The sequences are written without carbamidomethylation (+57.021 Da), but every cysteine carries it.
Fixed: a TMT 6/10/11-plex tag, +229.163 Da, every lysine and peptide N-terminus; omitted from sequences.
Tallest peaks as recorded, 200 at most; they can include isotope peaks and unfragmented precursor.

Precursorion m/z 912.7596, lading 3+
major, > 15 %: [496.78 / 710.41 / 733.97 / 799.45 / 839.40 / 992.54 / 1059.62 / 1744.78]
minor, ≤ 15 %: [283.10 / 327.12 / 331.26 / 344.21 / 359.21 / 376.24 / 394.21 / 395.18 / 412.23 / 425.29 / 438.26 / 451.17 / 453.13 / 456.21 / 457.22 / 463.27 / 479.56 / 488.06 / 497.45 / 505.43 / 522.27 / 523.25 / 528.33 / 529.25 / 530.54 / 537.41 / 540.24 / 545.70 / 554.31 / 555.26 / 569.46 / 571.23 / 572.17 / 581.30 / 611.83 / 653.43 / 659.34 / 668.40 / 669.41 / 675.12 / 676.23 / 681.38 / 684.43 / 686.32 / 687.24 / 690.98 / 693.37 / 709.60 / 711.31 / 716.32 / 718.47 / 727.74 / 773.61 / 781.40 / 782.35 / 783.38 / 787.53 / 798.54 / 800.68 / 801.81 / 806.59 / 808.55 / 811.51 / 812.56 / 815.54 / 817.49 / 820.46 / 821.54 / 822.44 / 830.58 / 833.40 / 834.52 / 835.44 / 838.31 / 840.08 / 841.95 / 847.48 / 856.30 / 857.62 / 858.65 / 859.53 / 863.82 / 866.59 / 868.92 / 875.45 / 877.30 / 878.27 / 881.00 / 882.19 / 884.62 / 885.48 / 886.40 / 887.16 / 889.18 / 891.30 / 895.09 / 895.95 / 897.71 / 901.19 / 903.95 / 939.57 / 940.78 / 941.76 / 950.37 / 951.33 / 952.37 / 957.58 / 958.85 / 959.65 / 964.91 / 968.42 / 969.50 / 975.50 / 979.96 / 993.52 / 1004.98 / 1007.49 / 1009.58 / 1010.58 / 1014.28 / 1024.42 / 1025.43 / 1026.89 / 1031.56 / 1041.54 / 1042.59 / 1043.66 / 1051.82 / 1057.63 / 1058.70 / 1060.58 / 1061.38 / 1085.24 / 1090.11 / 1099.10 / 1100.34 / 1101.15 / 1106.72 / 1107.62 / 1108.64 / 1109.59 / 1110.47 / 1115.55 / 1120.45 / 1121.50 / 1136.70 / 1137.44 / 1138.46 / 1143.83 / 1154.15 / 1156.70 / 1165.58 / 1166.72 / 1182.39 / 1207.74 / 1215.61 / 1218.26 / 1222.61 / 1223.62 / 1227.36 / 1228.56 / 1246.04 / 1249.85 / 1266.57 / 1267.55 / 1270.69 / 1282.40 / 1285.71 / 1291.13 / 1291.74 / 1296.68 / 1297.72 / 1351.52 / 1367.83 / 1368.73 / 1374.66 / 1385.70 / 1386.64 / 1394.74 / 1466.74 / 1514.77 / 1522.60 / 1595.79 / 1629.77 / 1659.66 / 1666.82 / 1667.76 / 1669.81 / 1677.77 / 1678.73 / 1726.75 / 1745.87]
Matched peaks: 412.23 (y3 +QQH) | 540.24 (y4 +Q) | 653.43 (y5 +I) | 710.41 (y6 +G) | 992.54 (y9 +PGQ) | 496.78 (y9++) | 1107.62 (y10 +D) | 554.31 (y10++) | 1222.61 (y11 +D) | 733.97 (y13++ +DE) | 1677.77 (y15 +PN) | 839.40 (y15++) | 684.43 (b4) | 799.45 (b5 +D) | 1059.62 (b7 +LF) | 1270.69 (b9 +PN) | 1385.70 (b10 +D) | 1514.77 (b11 +E) | 1629.77 (b12 +D) | 815.54 (b12++) | 1744.78 (b13 +D) | 1042.59 (b17++) | 1099.10 (b18++ +I) | 1227.36 (b20++ +QQ) | 1291.13 (b21++ +Q) | 522.27 (y4-H2O) | 523.25 (y4-NH3) | 830.58 (y15-H2O++) | 903.95 (y16-H2O++) | 1041.54 (b7-H2O) | 1368.73 (b10-NH3) | 1090.11 (b18-H2O++) | 711.31 (y6 isotope) | 993.52 (y9 isotope) | 1060.58 (b7 isotope) | 1108.64 (y10 isotope) | 1223.62 (y11 isotope) | 1386.64 (b10 isotope) | 1678.73 (y15 isotope) | 1745.87 (b13 isotope)
Putative peptide: EPLDDLFPNDEDDPGQGIQQQH
P(correct): 99%
Alternatives: none in contention
Modifications: only the fixed ones; Molecular formula: C114[13C]4H175N30[15N]O44; Calculated monoisotopic mass: 2735.2514 Da; Intensity explained: 59%; Bond coverage: 14 of 21; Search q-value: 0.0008; Neutral mass: 2735.257 Da; Order taken from the database: E1-D4, L6-F7, P8-N9, P14-Q16

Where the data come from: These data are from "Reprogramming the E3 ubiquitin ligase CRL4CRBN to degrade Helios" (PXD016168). The sample was prepared from Homo sapiens. Conditions of this sample: run type: fraction series; strain: Jurkat; material: cells; health: T-cell acute lymphoblastic leukemia cell line; time: 4 hours; tmt channels: vehicle (DMSO) x3, ALV1 1 µM, ALV2 1 µM; fraction: 23. Cleaved with trypsin. Setup: Orbitrap Fusion Lumos, CID. Fragment masses are of low resolution, good to about 0.5 m/z.